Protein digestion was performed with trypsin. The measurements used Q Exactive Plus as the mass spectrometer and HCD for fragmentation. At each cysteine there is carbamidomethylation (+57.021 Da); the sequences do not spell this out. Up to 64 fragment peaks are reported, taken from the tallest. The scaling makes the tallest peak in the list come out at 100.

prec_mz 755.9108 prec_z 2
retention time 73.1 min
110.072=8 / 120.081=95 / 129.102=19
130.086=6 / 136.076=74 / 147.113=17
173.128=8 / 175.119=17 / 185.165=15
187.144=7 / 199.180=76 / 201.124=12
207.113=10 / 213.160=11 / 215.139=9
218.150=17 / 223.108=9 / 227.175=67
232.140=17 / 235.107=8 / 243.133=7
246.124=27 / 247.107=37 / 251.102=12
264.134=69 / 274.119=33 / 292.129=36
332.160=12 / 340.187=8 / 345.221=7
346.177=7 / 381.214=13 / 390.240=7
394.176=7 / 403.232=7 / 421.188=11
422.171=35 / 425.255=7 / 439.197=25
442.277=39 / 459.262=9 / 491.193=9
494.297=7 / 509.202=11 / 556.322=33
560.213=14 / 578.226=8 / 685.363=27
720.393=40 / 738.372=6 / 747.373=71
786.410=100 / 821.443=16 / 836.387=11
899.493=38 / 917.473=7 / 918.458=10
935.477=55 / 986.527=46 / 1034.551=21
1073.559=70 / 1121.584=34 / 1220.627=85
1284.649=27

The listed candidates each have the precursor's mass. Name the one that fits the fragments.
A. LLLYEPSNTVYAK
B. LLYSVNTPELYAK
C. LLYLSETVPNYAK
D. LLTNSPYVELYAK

It's B: LLYSVNTPELYAK.

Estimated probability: 99%
Marked peaks: 199.180 [a2], 136.076 [imm(Y)], 227.175 [b2], 935.477 [y8], 720.393 [y6], 1121.584 [y10], 1284.649 [y11], 1034.551 [y9], 129.102 [y1-H2O], 147.113 [y1], 218.150 [y2], 821.443 [y7], 381.214 [y3], 201.124 [y2-NH3], 918.458 [y8-NH3], 459.262 [b4-H2O], 340.187 [internal-PEL], 494.297 [y4], 390.240 [b3], 917.473 [y8-H2O], 130.086 [y1-NH3]